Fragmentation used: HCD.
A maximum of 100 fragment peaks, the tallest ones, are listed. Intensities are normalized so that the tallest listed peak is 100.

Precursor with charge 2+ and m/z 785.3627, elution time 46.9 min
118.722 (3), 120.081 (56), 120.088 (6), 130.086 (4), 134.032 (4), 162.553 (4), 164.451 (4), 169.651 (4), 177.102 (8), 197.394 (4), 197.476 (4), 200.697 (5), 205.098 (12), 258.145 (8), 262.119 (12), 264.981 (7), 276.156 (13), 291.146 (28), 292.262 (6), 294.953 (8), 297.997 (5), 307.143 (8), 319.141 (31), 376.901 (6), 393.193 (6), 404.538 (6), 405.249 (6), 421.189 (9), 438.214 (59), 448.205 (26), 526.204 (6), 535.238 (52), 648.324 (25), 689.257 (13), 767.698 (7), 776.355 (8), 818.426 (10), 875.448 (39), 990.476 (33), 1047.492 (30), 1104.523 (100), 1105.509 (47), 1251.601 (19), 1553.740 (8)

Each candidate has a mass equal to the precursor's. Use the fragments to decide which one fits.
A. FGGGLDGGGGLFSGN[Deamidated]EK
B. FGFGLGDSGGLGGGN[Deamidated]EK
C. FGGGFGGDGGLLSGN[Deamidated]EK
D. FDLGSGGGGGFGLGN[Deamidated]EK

C. Matching b and y ions: 7 for A, 3 for B, 12 for C and 2 for D.

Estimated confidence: 99%
Marked peaks: 120.081 is immonium F | 130.086 is y(1)-NH3 | 177.102 is a(2) | 205.098 is b(2) | 258.145 is y(2)-H2O | 262.119 is b(3) | 276.156 is y(2) | 291.146 is a(4) | 319.141 is b(4) | 448.205 is y(4) | 535.238 is y(5) | 648.324 is y(6) | 776.355 is p-H2O++ | 818.426 is y(8) | 875.448 is y(9) | 990.476 is y(10) | 1047.492 is y(11) | 1104.523 is y(12)